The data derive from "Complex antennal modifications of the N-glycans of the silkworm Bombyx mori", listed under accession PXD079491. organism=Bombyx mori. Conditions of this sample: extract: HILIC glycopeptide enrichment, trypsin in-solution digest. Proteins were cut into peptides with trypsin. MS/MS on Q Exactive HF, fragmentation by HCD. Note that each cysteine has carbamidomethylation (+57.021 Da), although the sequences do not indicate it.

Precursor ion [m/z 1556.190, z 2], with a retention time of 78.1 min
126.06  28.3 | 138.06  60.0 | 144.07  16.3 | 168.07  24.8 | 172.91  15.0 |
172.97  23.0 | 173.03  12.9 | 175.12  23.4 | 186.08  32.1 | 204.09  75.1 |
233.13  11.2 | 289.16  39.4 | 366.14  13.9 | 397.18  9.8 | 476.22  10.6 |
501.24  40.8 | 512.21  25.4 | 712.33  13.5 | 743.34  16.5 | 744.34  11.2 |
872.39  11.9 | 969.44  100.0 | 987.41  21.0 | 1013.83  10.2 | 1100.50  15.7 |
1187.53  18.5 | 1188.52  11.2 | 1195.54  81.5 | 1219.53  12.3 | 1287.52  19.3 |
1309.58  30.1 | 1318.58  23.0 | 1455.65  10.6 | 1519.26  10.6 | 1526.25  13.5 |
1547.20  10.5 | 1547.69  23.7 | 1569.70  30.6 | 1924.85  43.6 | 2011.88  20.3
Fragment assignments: 175.12 -> y1 | 289.16 -> y2 | 501.24 -> y4 | 743.34 -> y6 | 969.44 -> y8 | 1195.54 -> y10 | 1309.58 -> y11 | 1569.70 -> y13 | 1924.85 -> y18 | 2011.88 -> y19 | 1318.58 -> y25²⁺ | 476.22 -> b4 | 744.34 -> b7 | 872.39 -> b8 | 987.41 -> b9 | 1100.50 -> b10 | 1187.53 -> b11 | 1455.65 -> b15 | 233.13 -> a2 | 1547.20 -> p-H2O²⁺ | 1547.69 -> p-NH3²⁺ | 397.18 -> QPGN internal | 512.21 -> PGNQD internal
Shortlist:
1) PYSQPGNQDISPGGGSPYNPEPENQPDNR, near certain
Theoretical neutral mass: 3110.3602 Da
Explained intensity: 62%
Cleavage: one end was not made by the enzyme
Residues the ladder does not order: P1-Q4, P5-N7, P12-G15, P17-Y18, P20-E21, P22-E23, N24-Q25, P26-D27